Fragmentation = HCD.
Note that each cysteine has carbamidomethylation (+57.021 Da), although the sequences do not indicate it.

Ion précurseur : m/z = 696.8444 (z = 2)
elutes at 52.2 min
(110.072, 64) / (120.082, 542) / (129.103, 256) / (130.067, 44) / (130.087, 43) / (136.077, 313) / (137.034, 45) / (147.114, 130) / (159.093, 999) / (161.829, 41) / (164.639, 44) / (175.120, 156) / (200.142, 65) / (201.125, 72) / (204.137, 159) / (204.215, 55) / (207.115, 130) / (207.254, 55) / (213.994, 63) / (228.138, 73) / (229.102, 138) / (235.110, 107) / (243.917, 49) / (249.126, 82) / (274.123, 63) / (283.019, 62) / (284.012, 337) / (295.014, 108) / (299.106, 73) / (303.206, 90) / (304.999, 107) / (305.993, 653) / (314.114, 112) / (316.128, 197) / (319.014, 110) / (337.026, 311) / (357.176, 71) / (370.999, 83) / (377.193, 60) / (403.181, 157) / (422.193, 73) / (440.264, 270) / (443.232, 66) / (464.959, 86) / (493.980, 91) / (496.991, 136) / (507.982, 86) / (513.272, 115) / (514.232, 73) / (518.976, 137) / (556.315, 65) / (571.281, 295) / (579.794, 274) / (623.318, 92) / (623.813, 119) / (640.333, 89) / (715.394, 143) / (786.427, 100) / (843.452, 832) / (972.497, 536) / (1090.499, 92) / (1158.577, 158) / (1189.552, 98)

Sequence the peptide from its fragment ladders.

Precursor at m/z 696.8444 and 2+, hence neutral mass 1391.674 Da.

y ladder (C-terminus first), start = water + proton (19.018):
y1 147.114: +128.096 = K
y2 204.137: +57.023 = G
y3 303.206: +99.069 = V
y4 440.264: +137.058 = H
y6 715.394: +275.130 = a mass that would fit F + Q, or K + M(+15.99)
y7 786.427: +71.033 = A
y8 843.452: +57.025 = G
y9 972.497: +129.045 = E
y10 1158.577: +186.080 = W
Intact peptide (MH+) less the final y ion: 234.10 = a mass that would fit A + Y, or F + S, or H + P

Stepping through the b ions from the N-terminus, beginning from a proton (1.007):
b2 235.110: +234.103 = a mass that would fit A + Y, or F + S, or H + P
b? 1189.552: +954.442 = a gap, left open
Subtracting water and the last b ion from MH+: 185.12 = a mass that would fit G + K

These steps get as far as [234.103 Da]WEGA[275.130 Da]HVGK, leaving the gaps open.

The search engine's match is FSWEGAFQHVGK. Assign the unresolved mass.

FS weighs 234.100, for the gap of 234.103.
FQ weighs 275.127, for the gap of 275.130.
The peptide's calculated mass is 1391.662 Da.

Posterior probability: 99%
Labelled peaks:
110.072,imm. H
120.082,imm. F
129.103,y1-H2O
130.087,y1-NH3
147.114,y1
159.093,imm. W
204.137,y2
207.115,a2
235.110,b2
274.123,internal SW
303.206,y3
403.181,b3-H2O
440.264,y4
571.281,y10-NH3^2
579.794,y10^2
715.394,y6
786.427,y7
843.452,y8
972.497,y9
1158.577,y10
1189.552,b10